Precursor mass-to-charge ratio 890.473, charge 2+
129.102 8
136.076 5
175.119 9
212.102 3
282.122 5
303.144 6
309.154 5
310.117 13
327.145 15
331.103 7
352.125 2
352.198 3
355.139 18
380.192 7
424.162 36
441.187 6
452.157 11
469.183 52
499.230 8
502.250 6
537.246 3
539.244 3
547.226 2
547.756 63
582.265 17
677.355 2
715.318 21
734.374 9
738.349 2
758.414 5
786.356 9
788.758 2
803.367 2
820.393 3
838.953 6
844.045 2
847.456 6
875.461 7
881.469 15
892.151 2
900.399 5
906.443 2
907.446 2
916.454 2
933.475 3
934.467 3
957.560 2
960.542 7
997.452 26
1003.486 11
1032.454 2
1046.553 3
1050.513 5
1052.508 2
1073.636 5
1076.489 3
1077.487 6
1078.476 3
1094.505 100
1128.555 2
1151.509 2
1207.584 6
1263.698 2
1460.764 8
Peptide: YRSD(cam)GALLLGASSLSGR - long shot
Fragment matches:
| m/z | ion |
|---|---|
| 136.076 | Imm-Y |
| 175.119 | y1 |
| 303.144 | b2-NH3 |
| 677.355 | y7 |
| 734.374 | y8 |
| 803.367 | b7-NH3 |
| 820.393 | b7 |
| 847.456 | y9 |
| 881.469 | p-H2O++ |
| 916.454 | b8-NH3 |
| 933.475 | b8 |
| 960.542 | y10 |
| 1046.553 | b9 |
| 1073.636 | y11 |
| 1460.764 | y15 |

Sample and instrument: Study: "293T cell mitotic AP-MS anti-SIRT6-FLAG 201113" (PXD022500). Organism of origin: Homo sapiens. Sample details: strain: HEK293T; material: cells; treatment: paclitaxel (mitotic arrest); time: mitosis; medium: DMEM with 10% fetal bovine serum; extract: anti-FLAG immunoprecipitation, in-gel digest. The sample was digested using trypsin. Setup: Q Exactive HF, HCD.